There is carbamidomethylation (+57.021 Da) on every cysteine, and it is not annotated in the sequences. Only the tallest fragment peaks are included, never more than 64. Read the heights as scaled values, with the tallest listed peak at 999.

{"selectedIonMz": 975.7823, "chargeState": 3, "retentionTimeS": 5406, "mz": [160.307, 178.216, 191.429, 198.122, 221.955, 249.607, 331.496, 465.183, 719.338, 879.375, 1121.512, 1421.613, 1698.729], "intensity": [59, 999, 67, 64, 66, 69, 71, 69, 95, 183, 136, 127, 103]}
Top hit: FGIGDGNLQYYLYNWK[+114.0429]CPSMGAEK - 0.60
Observed mass: 2924.325 Da
Fragment annotation: {"719.34": "y7", "879.38": "y8", "1121.51": "y9", "1421.61": "y11"}

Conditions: The sample comes from Homo sapiens. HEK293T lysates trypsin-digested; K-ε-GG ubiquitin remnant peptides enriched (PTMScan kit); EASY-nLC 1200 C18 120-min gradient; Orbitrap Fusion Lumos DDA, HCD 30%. The sample: strain: HEK293T; material: cells; genotype: mysterin wild type overexpression; extract: K-ε-GG ubiquitin remnant peptide enrichment. The protease used was trypsin. Note that the data were acquired on Orbitrap Fusion Lumos with HCD fragmentation.